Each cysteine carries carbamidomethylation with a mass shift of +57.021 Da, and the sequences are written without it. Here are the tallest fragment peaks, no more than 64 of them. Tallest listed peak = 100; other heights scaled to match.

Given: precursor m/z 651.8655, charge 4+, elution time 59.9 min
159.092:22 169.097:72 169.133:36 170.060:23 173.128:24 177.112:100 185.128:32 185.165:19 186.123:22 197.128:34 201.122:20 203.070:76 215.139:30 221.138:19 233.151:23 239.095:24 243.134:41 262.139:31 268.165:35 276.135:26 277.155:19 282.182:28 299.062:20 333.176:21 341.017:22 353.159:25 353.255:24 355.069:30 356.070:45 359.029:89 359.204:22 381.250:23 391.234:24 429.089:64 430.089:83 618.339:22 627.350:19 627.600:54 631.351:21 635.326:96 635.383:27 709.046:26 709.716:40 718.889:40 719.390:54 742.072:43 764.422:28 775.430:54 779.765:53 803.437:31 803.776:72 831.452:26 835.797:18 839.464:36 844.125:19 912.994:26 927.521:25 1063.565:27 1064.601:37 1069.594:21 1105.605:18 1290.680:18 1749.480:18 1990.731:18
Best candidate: VPAIVDGKFQLGESVSIVRYLADK
Est. probability: 99%
Modified residues: none
Calculated mass: 2603.4323 Da
Bonds covered: 12 of 23
Protein's organism: Drosophila melanogaster
Precursor neutral mass: 2603.433 Da
Residues whose order the peaks leave open: D6-K8, G12-V15, S16-L21, D23-K24
Fragment ions: 169.133: a2 | 197.128: b2 | 262.139: y2 | 268.165: b3 | 282.182: internal PAI | 333.176: y3 | 353.255: a4 | 381.250: b4 | 709.046: y19^3 | 718.889: y13^2 | 719.390: y13^2 isotope | 742.072: y20^3 | 775.430: y14^2 | 779.765: y21^3 | 803.437: y22^3 | 803.776: y22^3 isotope | 835.797: y23^3 | 839.464: y15^2 | 912.994: y16^2 | 927.521: b9 | 1064.601: y9

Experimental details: The sample was prepared from Drosophila melanogaster. Sample conditions: material: ovary; extract: streptavidin-enriched biotinylated peptides. Digestion of the proteins employed trypsin. Fragment spectra were generated by HCD and measured on Orbitrap Eclipse.